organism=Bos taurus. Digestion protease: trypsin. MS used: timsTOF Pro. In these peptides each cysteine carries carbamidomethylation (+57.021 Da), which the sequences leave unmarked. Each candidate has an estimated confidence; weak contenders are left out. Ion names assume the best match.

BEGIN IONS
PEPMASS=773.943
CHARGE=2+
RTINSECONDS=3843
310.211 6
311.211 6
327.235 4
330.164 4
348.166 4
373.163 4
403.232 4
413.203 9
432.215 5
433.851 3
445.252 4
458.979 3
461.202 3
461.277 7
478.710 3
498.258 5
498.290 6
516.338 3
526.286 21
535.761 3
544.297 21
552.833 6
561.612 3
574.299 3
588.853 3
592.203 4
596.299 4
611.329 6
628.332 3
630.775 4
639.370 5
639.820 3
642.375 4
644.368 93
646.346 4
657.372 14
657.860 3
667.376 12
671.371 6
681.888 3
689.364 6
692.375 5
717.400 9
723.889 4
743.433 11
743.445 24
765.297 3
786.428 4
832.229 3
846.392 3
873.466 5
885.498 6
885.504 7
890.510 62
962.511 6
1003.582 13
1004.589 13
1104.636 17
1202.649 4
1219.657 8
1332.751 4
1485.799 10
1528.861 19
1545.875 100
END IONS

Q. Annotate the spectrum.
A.
b3-H2O: 310.211
internal-TLD: 330.164
internal-TIFV: 461.277
b5-H2O: 526.286
b5: 544.297
y10++: 552.833
b6-H2O: 639.370
y6: 644.368
b6: 657.372
b13-NH3++: 692.375
y13++: 717.400
y7: 743.445
b7-H2O: 786.428
y8-NH3: 873.466
b8-H2O: 885.504
y8: 890.510
y9: 1003.582
y9 iso1: 1004.589
y10: 1104.636
y11-NH3: 1202.649
y11: 1219.657
y12: 1332.751

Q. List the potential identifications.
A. LTLDTIFVPNTGKK
Conf.: almost certain

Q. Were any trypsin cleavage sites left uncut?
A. No cut occurred after K13, so the count is 1.